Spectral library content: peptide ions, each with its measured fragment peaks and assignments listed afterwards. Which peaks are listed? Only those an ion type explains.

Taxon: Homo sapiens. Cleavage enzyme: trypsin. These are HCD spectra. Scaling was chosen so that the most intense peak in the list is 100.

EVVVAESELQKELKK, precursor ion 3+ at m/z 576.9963
```text
- MZ:101.071 | intensity:14 | ion:imm. Q
- MZ:102.055 | intensity:8 | ion:a1
- MZ:129.102 | intensity:52 | ion:y1-H2O
- MZ:130.086 | intensity:11 | ion:y1-NH3
- MZ:143.118 | intensity:7 | ion:VA-CO internal
- MZ:147.113 | intensity:23 | ion:y1
- MZ:171.113 | intensity:11 | ion:VA internal
- MZ:171.149 | intensity:33 | ion:VV-CO internal
- MZ:173.092 | intensity:6 | ion:AE-CO internal
- MZ:199.071 | intensity:3 | ion:ES-H2O internal
- MZ:199.144 | intensity:20 | ion:VV internal
- MZ:201.087 | intensity:10 | ion:AE internal
- MZ:201.123 | intensity:66 | ion:a2
- MZ:211.107 | intensity:12 | ion:b2-H2O
- MZ:217.082 | intensity:5 | ion:ES internal
- MZ:229.118 | intensity:32 | ion:b2
- MZ:242.186 | intensity:4 | ion:LK internal
- MZ:270.181 | intensity:4 | ion:VVA internal
- MZ:275.206 | intensity:10 | ion:y2
- MZ:288.119 | intensity:3 | ion:AES internal
- MZ:300.156 | intensity:3 | ion:VAE internal
- MZ:310.175 | intensity:22 | ion:b3-H2O
- MZ:328.186 | intensity:8 | ion:b3
- MZ:388.290 | intensity:9 | ion:y3
- MZ:409.244 | intensity:7 | ion:b4-H2O
- MZ:417.160 | intensity:4 | ion:AESE internal
- MZ:517.334 | intensity:5 | ion:y4
- MZ:551.827 | intensity:24 | ion:y9^2+
- MZ:607.342 | intensity:12 | ion:y10-H2O^2+
- MZ:616.347 | intensity:26 | ion:y10^2+
- MZ:642.861 | intensity:8 | ion:y11-H2O^2+
- MZ:645.429 | intensity:8 | ion:y5
- MZ:651.866 | intensity:100 | ion:y11^2+
- MZ:671.340 | intensity:3 | ion:b12^2+
- MZ:692.392 | intensity:6 | ion:y12-H2O^2+
- MZ:701.400 | intensity:59 | ion:y12^2+
- MZ:750.933 | intensity:31 | ion:y13^2+
- MZ:756.458 | intensity:3 | ion:y6-NH3
- MZ:773.487 | intensity:9 | ion:y6
- MZ:886.568 | intensity:9 | ion:y7
- MZ:1015.621 | intensity:5 | ion:y8
- MZ:1102.647 | intensity:12 | ion:y9
- MZ:1231.678 | intensity:4 | ion:y10
- MZ:1302.721 | intensity:7 | ion:y11
```
Confidence: firm

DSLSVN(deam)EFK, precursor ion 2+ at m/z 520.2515
```text
- MZ:102.055 | intensity:8 | ion:imm. E
- MZ:120.081 | intensity:36 | ion:imm. F
- MZ:129.102 | intensity:37 | ion:y1-H2O
- MZ:130.086 | intensity:9 | ion:y1-NH3
- MZ:147.112 | intensity:17 | ion:y1
- MZ:175.071 | intensity:36 | ion:a2
- MZ:185.055 | intensity:7 | ion:b2-H2O
- MZ:203.066 | intensity:26 | ion:b2
- MZ:294.180 | intensity:30 | ion:y2
- MZ:298.139 | intensity:20 | ion:b3-H2O
- MZ:316.151 | intensity:5 | ion:b3
- MZ:385.171 | intensity:6 | ion:b4-H2O
- MZ:403.183 | intensity:4 | ion:b4
- MZ:405.213 | intensity:9 | ion:y3-H2O
- MZ:423.223 | intensity:7 | ion:y3
- MZ:431.176 | intensity:8 | ion:SVN(deam)E internal
- MZ:538.249 | intensity:22 | ion:y4
- MZ:637.317 | intensity:27 | ion:y5
- MZ:724.349 | intensity:100 | ion:y6
- MZ:837.431 | intensity:28 | ion:y7
```
Confidence: firm

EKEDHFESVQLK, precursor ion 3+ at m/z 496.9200
```text
- MZ:110.072 | intensity:19 | ion:imm. H
- MZ:120.082 | intensity:38 | ion:imm. F
- MZ:129.103 | intensity:100 | ion:y1-H2O
- MZ:130.087 | intensity:19 | ion:y1-NH3
- MZ:147.114 | intensity:23 | ion:y1
- MZ:240.135 | intensity:12 | ion:b2-H2O
- MZ:242.189 | intensity:3 | ion:y2-H2O
- MZ:260.199 | intensity:14 | ion:y2
- MZ:311.137 | intensity:3 | ion:b5-H2O^2+
- MZ:315.167 | intensity:11 | ion:SVQ internal
- MZ:364.125 | intensity:12 | ion:EDH-H2O internal
- MZ:371.230 | intensity:5 | ion:y3-NH3
- MZ:382.137 | intensity:5 | ion:EDH internal
- MZ:484.206 | intensity:5 | ion:b4-H2O
- MZ:487.326 | intensity:4 | ion:y4
- MZ:490.915 | intensity:15 | ion:parent-H2O^3+
- MZ:574.358 | intensity:30 | ion:y5
- MZ:607.296 | intensity:5 | ion:y10-H2O^2+
- MZ:621.265 | intensity:26 | ion:b5-H2O
- MZ:685.387 | intensity:5 | ion:y6-H2O
- MZ:703.402 | intensity:18 | ion:y6
- MZ:850.468 | intensity:16 | ion:y7
```
Confidence: firm